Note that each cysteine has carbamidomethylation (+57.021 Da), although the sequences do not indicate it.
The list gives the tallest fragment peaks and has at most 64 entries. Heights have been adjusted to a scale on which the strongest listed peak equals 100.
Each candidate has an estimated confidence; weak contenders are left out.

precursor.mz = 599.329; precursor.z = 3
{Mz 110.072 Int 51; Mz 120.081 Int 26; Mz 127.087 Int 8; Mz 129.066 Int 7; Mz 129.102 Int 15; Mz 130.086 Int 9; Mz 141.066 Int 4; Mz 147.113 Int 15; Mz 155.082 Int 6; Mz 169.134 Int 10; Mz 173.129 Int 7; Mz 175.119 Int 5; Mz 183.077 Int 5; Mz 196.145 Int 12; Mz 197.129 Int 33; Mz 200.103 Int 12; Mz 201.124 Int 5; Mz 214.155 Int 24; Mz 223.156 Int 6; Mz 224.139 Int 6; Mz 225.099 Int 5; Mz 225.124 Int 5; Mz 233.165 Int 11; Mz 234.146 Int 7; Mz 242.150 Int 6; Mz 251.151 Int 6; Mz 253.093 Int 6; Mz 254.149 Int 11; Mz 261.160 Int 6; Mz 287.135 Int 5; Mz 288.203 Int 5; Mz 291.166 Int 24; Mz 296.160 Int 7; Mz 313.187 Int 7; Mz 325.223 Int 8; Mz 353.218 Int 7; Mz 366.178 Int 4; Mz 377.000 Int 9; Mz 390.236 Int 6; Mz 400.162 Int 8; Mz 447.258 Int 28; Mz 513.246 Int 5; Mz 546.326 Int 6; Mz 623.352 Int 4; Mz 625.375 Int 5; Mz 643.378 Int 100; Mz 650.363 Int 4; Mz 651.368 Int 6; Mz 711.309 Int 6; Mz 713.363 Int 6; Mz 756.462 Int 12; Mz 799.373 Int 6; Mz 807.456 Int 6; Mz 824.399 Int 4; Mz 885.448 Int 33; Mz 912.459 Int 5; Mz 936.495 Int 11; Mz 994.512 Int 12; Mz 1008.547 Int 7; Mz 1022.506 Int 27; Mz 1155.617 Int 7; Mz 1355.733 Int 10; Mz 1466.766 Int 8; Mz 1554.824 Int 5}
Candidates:
1. QLAQSLFDHIPVGVGSK - 99%
Modified residues: none
Intensity explained: 81%
Bond coverage: 13 of 16
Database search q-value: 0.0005
Termini: one end was not made by the enzyme
Peak labels:
y7	643.38
H immonium	110.07
b8-H2O	885.45
int(PV)	197.13
y5	447.26
b9-H2O	1022.51
F immonium	120.08
y3	291.17
a2	214.16
y1-H2O	129.10
y1	147.11
int(AQ)	200.10
y8	756.46
int(PVG)	254.15
int(LF-CO)	233.17
y13	1355.73
int(PV-CO)	169.13
y1-NH3	130.09
int(FDH)	400.16
y14-NH3	1466.77
y2	234.15
b3-NH3	296.16
b3	313.19
int(PVGV)	353.22
y10	1008.55
y11	1155.62
int(SL-CO)	173.13
y6	546.33
int(DH)	253.09
b2-H2O	224.14
int(HI-CO)	223.16
y4	390.24
int(LF)	261.16
int(HI)	251.15
b2	242.15
b2-NH3	225.12
int(LFDH)	513.25
int(AQS)	287.14
int(SL)	201.12
int(DH-CO)	225.10
y15	1554.82
int(DHI)	366.18
b6-H2O	623.35

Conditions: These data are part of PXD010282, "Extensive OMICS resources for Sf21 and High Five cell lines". Species in the dataset: Spodoptera frugiperda and Trichoplusia ni. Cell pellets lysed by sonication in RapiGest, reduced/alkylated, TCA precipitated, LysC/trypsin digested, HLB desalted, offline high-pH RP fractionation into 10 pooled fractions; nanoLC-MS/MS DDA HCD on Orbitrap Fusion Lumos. Recorded for this sample: strain: Sf21; material: cells; extract: tryptic peptides, high pH reversed-phase prefractionated; method: MaxQuant Andromeda peak list, HCD FTMS. Proteins were digested with trypsin. Multiply charged fragments may be listed at their singly charged m/z, since the data were charge-deconvoluted.